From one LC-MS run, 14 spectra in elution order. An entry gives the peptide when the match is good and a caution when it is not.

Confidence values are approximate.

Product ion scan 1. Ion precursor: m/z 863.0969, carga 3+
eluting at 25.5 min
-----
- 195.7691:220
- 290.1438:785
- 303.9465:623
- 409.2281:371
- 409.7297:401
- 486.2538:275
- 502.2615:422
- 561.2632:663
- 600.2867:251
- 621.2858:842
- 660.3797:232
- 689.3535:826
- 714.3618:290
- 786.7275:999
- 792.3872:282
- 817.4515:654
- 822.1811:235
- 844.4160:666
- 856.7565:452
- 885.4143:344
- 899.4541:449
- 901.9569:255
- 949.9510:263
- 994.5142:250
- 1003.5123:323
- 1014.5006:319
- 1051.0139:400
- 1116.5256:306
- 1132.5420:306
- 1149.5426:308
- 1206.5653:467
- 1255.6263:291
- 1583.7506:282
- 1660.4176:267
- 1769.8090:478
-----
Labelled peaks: no assignments
Assignment: no peptide assigned

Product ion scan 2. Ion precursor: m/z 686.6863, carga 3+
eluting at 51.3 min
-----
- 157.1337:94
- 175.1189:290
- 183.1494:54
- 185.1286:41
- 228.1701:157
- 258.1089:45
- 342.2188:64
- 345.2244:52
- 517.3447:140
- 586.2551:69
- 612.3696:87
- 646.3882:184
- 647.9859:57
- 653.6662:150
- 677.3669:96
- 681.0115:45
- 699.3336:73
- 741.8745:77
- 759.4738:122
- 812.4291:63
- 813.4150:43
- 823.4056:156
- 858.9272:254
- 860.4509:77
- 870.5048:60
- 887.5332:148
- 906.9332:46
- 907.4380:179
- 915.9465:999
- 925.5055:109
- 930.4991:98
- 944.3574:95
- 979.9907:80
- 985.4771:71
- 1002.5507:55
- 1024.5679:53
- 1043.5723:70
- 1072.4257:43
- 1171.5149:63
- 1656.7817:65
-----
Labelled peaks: y1 175.1189; y4 517.3447; y5 646.3882; y6 759.4738; y7 887.5332; y12^2 741.8745; y13^2 823.4056; y14^2 858.9272; y15^2 915.9465; y16^2 979.9907; y16^3 653.6662; b2 228.1701; b3 342.2188; b10 1171.5149; y7-NH3 870.5048; y15-H2O^2 906.9332; y15-NH3^2 907.4380; precursor-NH3^3 681.0115
Assignment: VKNAYEESLDQLETLKR plus a sodium ion in place of a proton (+21.982 Da), site not determined
ID confidence: strong, 90%

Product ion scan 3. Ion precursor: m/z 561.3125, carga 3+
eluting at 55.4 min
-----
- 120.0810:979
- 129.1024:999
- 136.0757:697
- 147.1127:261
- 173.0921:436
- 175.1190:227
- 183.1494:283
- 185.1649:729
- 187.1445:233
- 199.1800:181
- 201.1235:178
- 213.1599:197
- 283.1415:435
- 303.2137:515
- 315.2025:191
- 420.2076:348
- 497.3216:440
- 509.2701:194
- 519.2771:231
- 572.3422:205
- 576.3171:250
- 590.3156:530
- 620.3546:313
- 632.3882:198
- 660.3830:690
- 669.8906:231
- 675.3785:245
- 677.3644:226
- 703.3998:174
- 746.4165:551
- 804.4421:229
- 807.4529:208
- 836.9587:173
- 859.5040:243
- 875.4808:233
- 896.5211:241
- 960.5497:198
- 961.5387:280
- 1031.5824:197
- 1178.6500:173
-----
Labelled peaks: no assignments
Assignment: not identified

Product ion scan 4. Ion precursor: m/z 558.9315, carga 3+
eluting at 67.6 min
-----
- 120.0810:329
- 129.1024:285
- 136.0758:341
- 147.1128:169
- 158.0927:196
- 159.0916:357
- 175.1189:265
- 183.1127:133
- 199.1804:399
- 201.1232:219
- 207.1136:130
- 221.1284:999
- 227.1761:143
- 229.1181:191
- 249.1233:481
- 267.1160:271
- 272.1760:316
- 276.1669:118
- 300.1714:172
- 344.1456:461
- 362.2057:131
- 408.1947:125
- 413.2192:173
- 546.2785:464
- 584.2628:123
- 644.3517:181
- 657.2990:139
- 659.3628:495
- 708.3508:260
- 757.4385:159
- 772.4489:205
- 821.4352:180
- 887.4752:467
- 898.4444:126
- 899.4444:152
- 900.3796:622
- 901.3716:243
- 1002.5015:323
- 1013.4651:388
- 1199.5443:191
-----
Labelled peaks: y1 147.1128; y1-H2O 129.1024; a2 158.0927; immonium Y 136.0758
Assignment: NAYEESLDQLETLK, carrying a sodium ion in place of a proton (+21.982 Da) at an undetermined site
ID confidence: very weak, 30%

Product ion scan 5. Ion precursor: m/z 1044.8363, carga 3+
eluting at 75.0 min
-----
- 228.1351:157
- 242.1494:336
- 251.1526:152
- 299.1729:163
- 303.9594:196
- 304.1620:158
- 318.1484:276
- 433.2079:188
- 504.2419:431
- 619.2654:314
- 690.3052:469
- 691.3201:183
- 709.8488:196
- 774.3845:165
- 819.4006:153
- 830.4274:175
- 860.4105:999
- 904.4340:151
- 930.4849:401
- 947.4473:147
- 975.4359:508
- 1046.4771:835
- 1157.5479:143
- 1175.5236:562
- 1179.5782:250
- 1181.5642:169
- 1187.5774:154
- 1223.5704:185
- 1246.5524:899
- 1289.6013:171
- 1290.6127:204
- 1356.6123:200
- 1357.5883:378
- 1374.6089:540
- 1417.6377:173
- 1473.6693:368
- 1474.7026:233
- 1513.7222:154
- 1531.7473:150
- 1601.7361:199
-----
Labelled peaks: y2 304.1620; y3 433.2079; y4 504.2419; y5 619.2654; y6 690.3052; y8 860.4105; y9 975.4359; y10 1046.4771; y11 1175.5236; y12 1246.5524; y13 1374.6089; y14 1473.6693; y15 1601.7361; y21^2 1157.5479; b3 318.1484; b11 1290.6127; b13 1531.7473; y13-H2O 1356.6123; y13-NH3 1357.5883; b13-H2O 1513.7222; internal QV 228.1351; internal LQ 242.1494; internal VQA 299.1729
Assignment: M[+15.9949]VALMQEKN[+0.9840]DLQLQVQAEADGLADAEER
ID confidence: weak, 50%
Runners-up: M[+15.9949]VALMQ[+0.9840]EKNDLQLQVQAEADGLADAEER - very weak, 25%; M[+15.9949]VALMQEKNDLQ[+0.9840]LQVQAEADGLADAEER - very weak, 5%
The doubt is over which residue is modified.

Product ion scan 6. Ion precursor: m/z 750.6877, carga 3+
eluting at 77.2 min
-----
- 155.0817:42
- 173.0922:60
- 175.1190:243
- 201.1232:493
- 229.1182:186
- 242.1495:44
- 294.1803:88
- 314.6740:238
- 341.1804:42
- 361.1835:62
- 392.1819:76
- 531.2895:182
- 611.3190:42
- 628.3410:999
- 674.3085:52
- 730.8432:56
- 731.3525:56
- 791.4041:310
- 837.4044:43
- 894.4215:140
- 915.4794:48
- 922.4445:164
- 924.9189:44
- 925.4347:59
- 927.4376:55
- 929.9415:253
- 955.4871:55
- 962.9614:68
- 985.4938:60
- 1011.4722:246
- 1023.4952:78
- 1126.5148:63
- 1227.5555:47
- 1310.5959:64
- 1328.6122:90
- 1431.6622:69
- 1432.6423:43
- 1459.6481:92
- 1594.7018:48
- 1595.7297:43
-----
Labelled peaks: no assignments
Assignment: no confident match

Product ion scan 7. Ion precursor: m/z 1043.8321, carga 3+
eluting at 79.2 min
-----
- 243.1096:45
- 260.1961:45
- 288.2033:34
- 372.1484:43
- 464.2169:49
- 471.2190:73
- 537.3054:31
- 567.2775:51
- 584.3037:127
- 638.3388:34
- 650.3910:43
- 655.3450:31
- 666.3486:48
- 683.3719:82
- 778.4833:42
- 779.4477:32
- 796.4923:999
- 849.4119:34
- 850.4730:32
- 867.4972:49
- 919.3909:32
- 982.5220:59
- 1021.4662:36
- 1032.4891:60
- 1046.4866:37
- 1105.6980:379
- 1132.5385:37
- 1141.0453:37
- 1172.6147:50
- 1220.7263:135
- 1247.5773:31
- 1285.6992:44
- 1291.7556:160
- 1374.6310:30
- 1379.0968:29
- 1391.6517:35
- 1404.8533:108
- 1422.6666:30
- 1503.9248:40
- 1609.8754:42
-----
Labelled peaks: y2 260.1961; y10 1172.6147; y11 1285.6992; y14 1609.8754; y21^2 1141.0453; y23^2 1247.5773; b4 464.2169; b8 849.4119; b10 1021.4662; b26^2 1379.0968; y19-NH3^2 1046.4866; y21-NH3^2 1132.5385
Assignment: YGKDATNVGDEGGFAPNILENNEALELLK, carrying a potassium ion in place of a proton (+37.956 Da) at an undetermined site
ID confidence: weak, 40%

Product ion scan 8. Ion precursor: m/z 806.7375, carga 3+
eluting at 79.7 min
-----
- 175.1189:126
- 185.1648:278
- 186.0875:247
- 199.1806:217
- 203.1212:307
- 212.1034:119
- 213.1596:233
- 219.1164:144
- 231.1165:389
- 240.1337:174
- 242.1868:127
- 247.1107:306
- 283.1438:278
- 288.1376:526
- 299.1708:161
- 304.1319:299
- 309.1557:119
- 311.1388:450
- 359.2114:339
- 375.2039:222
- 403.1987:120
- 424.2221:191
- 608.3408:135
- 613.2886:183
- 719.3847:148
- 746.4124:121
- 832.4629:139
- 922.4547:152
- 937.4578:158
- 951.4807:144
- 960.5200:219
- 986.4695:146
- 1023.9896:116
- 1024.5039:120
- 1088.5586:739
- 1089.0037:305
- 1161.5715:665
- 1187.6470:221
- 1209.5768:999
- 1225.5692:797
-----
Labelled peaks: y7 746.4124; y18^2 1023.9896; b2 242.1868
Assignment: IKEVTERAEDEEEINAELTAK via the M+1 peak
ID confidence: very weak, 15%
Runners-up: IKEVTERAEDEEEIN[+0.9840]AELTAK - very weak, 10%

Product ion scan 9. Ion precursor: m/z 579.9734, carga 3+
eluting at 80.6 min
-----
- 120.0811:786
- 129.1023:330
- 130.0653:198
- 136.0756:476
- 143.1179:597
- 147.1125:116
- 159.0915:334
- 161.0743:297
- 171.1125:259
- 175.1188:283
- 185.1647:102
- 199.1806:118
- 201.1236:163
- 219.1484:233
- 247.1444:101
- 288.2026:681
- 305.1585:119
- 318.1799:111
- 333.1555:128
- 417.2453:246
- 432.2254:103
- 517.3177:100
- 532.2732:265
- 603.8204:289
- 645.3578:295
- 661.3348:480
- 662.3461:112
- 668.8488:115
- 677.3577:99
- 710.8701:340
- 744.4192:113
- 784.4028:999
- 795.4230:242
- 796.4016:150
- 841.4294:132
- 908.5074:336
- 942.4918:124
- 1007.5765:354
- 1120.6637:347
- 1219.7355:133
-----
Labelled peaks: y1 175.1188; y2 288.2026; y6 744.4192; y10^2 603.8204; y11^2 661.3348; y12^2 710.8701; y13^2 784.4028; b2 171.1125; b3 318.1799; b4 417.2453; b5 532.2732; b6 645.3578; a2 143.1179; internal TV 201.1236; internal VF-CO 219.1484; internal VF 247.1444; immonium F 120.0811
Assignment: AVFVDLEPTVIDEIR, carrying a sodium ion in place of a proton (+21.982 Da) at an undetermined site
ID confidence: strong, 90%

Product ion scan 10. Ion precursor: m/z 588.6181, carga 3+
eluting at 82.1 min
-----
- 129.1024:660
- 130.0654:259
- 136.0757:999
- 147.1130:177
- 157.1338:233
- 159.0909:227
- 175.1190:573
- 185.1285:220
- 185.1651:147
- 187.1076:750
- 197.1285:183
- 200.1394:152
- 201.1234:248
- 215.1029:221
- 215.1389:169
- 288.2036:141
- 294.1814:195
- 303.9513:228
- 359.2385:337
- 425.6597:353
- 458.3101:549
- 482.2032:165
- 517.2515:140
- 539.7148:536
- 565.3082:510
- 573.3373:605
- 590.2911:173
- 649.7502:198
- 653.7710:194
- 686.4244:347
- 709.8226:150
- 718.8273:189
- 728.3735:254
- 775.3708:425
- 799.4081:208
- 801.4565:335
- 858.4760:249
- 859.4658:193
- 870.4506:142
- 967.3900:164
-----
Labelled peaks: y1 175.1190; y2 288.2036; y3 359.2385; y4 458.3101; y5 573.3373; y6 686.4244; y7 801.4565; y12^2 718.8273; y13^2 775.3708; y13^3 517.2515; b2 215.1029; y12-H2O^2 709.8226; a2 187.1076
Assignment: DVLEEPEIDLDVALR + a calcium ion in place of two protons (+37.947 Da) (site open)
ID confidence: strong, 90%

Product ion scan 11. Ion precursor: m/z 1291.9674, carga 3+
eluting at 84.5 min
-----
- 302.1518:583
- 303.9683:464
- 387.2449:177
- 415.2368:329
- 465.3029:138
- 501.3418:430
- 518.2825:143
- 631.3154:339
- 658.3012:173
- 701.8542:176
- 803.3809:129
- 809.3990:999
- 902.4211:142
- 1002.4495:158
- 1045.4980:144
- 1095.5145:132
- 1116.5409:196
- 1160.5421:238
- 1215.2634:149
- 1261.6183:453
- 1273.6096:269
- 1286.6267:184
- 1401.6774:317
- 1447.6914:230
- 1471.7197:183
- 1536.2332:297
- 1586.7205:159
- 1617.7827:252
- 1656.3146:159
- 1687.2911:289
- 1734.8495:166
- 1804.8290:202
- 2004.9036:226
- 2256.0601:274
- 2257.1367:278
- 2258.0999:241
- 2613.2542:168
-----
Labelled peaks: y4 501.3418; y10 1261.6183; y10^2 631.3154; y12 1447.6914; y14 1617.7827; y14^2 809.3990; y16^2 902.4211; y26^2 1471.7197; b3 302.1518; b4 415.2368; b7 803.3809; b9 1045.4980; b10 1160.5421; b11 1273.6096; b12 1401.6774; b20 2256.0601; a4 387.2449
Assignment: MVALMQEKNDLQLQVQAEADGLADAEERC[+57.0215]DQLIK via the M+1 peak
ID confidence: strong, 85%

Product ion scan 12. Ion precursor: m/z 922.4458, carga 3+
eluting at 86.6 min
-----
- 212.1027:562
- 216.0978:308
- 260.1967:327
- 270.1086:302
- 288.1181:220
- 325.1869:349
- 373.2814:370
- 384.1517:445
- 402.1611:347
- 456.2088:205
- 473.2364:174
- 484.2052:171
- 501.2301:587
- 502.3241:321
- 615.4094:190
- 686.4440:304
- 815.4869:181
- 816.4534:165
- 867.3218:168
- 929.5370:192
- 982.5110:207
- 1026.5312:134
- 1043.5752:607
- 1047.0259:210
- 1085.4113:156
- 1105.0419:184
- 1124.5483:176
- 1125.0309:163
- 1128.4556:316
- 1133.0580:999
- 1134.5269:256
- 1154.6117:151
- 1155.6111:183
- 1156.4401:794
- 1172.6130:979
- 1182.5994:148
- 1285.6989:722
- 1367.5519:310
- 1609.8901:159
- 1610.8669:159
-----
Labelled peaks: y2 260.1967; y3 373.2814; y4 502.3241; y5 615.4094; y6 686.4440; y7 815.4869; y8 929.5370; y9 1043.5752; y10 1172.6130; y11 1285.6989; y14 1609.8901; y19^2 1047.0259; y21^2 1133.0580; y22^2 1182.5994; b3 288.1181; b4 402.1611; b5 501.2301; b11 1085.4113; b12 1156.4401; b14 1367.5519; y9-NH3 1026.5312; y10-H2O 1154.6117; y21-NH3^2 1124.5483; b3-H2O 270.1086; b4-H2O 384.1517; b5-NH3 484.2052; a5 473.2364; a12 1128.4556; internal PN 212.1027; internal TN 216.0978; internal PNI 325.1869; y10-H2O 13C 1155.6111
Assignment: DATNVGDEGGFAPNILENNEALELLK plus a sodium ion in place of a proton (+21.982 Da), site not determined
ID confidence: strong, 90%

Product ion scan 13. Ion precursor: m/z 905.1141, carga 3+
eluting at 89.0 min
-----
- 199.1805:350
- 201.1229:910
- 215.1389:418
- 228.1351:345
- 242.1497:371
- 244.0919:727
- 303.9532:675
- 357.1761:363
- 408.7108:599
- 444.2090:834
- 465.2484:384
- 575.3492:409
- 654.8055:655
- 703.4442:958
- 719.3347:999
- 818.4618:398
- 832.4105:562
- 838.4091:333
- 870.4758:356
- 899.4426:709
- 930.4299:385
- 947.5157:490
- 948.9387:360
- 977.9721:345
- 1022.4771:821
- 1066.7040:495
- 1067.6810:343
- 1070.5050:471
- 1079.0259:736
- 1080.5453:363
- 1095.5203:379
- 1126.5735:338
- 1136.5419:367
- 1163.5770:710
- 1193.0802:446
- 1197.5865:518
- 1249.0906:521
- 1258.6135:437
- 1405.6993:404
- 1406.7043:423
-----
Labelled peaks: y5 575.3492; y6 703.4442; y7 818.4618; y8 947.5157; y10 1163.5770; y12 1405.6993; y16^2 930.4299; y18^2 1022.4771; y19^2 1079.0259; y21^2 1193.0802; y22^3 838.4091; b2 201.1229; b4 444.2090; y8-H2O^2 465.2484; y17-H2O^2 977.9721; y19-NH3^2 1070.5050; y20-H2O^2 1126.5735; precursor-NH3^3 899.4426; internal LT 215.1389; internal LQ 242.1497; internal QD 244.0919; internal LQD 357.1761; y12 13C 1406.7043
Assignment: SLQDIIAILGMDELSEEDKLTVSR + a calcium ion in place of two protons (+37.947 Da) (site open)
ID confidence: strong, 90%

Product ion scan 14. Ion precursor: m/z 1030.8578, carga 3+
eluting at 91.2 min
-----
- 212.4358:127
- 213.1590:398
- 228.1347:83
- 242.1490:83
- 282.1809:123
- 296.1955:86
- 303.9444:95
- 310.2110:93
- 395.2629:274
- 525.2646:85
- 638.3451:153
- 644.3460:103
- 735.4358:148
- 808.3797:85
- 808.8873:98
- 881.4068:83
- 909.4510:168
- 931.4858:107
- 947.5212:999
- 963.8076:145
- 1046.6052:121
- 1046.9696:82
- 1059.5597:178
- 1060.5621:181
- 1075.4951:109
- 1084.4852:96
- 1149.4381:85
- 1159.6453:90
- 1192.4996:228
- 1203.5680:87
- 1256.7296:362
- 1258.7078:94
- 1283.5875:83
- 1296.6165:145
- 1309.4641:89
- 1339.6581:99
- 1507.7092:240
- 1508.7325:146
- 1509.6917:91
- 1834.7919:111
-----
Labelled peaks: y6 735.4358; y8 947.5212; y9 1046.6052; y11 1256.7296; y23^2 1339.6581; b2 213.1590; b11 1296.6165; b13 1507.7092; b4-H2O 395.2629; internal QI 242.1490; internal PLV 310.2110; internal PDIAQ 525.2646
Assignment: VLLSIC[+57.0215]SLLC[+57.0215]DPNPDDPLVPDIAQIYK and a sodium ion in place of a proton (+21.982 Da), position not fixed by the fragments
ID confidence: weak, 40%

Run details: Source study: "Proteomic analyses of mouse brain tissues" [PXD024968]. Derived from Mus musculus. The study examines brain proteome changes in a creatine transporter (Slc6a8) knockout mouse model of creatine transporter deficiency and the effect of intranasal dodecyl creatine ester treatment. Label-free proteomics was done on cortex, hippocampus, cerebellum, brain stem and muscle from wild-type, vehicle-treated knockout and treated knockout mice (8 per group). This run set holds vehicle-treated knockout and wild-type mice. For digestion, trypsin was used. Fragmentation was carried out by HCD, with Q Exactive HF as the instrument.